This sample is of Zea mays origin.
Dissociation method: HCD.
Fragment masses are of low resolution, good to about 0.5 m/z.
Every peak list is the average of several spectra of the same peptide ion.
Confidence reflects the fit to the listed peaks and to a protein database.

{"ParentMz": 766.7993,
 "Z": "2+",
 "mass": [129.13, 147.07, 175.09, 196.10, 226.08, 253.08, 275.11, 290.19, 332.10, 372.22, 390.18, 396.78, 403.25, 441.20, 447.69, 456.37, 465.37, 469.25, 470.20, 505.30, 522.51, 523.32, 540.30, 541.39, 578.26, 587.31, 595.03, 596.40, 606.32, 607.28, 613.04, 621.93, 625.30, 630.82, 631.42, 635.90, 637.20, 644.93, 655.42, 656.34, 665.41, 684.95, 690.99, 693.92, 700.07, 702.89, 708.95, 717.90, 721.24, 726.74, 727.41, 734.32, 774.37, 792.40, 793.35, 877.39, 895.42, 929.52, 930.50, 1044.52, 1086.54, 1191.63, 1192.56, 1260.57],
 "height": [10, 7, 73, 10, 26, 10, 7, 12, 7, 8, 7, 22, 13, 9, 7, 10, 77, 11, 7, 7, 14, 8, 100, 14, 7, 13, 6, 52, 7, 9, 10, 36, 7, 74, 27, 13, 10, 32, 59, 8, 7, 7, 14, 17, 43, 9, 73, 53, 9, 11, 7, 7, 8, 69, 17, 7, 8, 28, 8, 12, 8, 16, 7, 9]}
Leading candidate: S(ph)SSFDHHDHLDR (toss-up, 40%) or SSS(ph)FDHHDHLDR (toss-up, 40%) or SS(ph)SFDHHDHLDR (long shot, 15%)
Same sequence; the site is what is uncertain.
Fragment ions (first sequence):
540.30 → y4
465.37 → y7^2
630.82 → b11-98^2
175.09 → y1
792.40 → y6
655.42 → y5
717.90 → precursor-98^2
596.40 → y9^2
929.52 → y7
396.78 → y6^2
793.35 → y6 M+1
1191.63 → y9
541.39 → y4 M+1
403.25 → y3
1044.52 → y8
290.19 → y2
456.37 → y7-18^2
1260.57 → b11-98 or y10-18
774.37 → y6-18
656.34 → y5 M+1
930.50 → y7 M+1
895.42 → b8-98
1192.56 → y9 M+1